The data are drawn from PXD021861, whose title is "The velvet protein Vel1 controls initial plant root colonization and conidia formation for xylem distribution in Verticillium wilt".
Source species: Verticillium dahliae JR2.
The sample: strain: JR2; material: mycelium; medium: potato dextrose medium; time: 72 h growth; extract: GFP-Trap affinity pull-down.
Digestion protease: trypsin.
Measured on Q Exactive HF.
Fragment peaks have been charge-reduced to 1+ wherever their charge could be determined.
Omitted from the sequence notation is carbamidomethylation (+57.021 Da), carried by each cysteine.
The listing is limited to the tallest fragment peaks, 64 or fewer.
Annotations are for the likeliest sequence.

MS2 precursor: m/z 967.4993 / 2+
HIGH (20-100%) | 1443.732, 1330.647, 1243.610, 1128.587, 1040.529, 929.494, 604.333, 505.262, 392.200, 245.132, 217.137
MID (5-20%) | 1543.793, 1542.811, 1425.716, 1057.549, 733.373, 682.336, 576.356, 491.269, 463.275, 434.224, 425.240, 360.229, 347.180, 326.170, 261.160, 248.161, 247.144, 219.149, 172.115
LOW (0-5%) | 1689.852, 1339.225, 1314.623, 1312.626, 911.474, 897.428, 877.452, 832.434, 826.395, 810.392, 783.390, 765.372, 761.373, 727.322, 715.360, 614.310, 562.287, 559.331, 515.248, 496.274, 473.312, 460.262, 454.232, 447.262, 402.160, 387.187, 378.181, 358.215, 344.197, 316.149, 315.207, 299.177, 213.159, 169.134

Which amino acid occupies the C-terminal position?
Lysine (K).

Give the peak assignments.
y_2 +TK = 248.161, y_4 +GE = 434.224, y_5 +A = 505.262, y_6 +V = 604.333, y_7 +E = 733.373, y_8 +V = 832.434, y_9 +P = 929.494, y_10 +Q = 1057.549, y_11 +A = 1128.587, y_12 +D = 1243.610, y_14 +LS = 1443.732, y_15 +V = 1542.811, y_16 +F = 1689.852, b_2 +ML = 245.132, b_3 +F = 392.200, b_4 +V = 491.269, b_8 = 877.452, y_7-H2O = 715.360, y_9-H2O = 911.474, y_10-NH3 = 1040.529, y_13-H2O = 1312.626, y_14-H2O = 1425.716, a_2 = 217.137, a_4 = 463.275, VL internal = 213.159, FV-CO internal = 219.149, FV internal = 247.144, LF internal = 261.160, LSD internal = 316.149, PVE internal = 326.170, LFV internal = 360.229, LSDA internal = 387.187, SDAQ internal = 402.160, PVEV internal = 425.240, FVLS internal = 447.262, QPVE internal = 454.232, LFVL internal = 473.312, PVEVA internal = 496.274

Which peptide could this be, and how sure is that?
MLFVLSDAQPVEVAGETK
Confidence: 99%

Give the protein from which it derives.
Cupin type-2 domain-containing protein (BJF96_g7745, A0A2J8BW10), residues 155 to 172.

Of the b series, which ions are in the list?
b2, b3, b4 and b8.

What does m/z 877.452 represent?
You are looking at b_8 at m/z 877.452, which corresponds to the first 8 residues (MLFVLSDA), charge 1+.

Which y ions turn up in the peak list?
y2, y4, y5, y6, y7, y8, y9, y10, y11, y12, y14, y15 and y16.